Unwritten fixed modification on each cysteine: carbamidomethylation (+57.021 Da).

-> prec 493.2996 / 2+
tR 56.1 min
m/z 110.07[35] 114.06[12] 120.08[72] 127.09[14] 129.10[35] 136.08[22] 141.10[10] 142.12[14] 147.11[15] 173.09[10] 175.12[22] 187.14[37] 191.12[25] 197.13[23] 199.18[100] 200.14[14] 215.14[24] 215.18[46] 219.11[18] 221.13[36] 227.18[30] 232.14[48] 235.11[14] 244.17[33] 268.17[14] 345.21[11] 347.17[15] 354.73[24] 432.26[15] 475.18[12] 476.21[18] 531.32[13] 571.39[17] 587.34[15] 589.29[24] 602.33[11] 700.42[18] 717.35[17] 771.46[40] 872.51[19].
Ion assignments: y1 +K 147.11 | y2 +P 244.17 | y3 +T 345.21 | y5 +EI 587.34 | y6 +L 700.42 | y7 +A 771.46 | y8 +T 872.51 | b2 +LT 215.14 | y1-H2O 129.10 | b2-H2O 197.13 | b3-H2O 268.17 | a2 187.14
First choice: LTALEITPK (very high, 99%)
Molecular formula: C45H80N10O14 | Theoretical neutral mass: 984.5855 Da | Mass error: -0.9 ppm | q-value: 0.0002 | Protein match: proline--tRNA ligase (A0A0F7SWX8) | Taxon: Phaffia rhodozyma | Precursor neutral mass: 984.585 Da

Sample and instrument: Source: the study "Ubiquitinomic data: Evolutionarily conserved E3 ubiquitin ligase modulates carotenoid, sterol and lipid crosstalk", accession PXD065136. The material is from Phaffia rhodozyma. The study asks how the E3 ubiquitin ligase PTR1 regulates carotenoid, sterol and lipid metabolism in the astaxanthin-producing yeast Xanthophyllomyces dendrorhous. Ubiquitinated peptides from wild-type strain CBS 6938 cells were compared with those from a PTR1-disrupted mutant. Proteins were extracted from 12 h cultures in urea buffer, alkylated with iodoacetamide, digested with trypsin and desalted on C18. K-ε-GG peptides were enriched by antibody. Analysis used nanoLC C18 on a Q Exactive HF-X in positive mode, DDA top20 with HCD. Sample conditions: strain: CBS 6938; material: cells; time: 12 h culture; extract: K-ε-GG ubiquitin remnant peptide enrichment. Peptides were generated by digestion with trypsin. Acquisition: HCD on Q Exactive HF-X.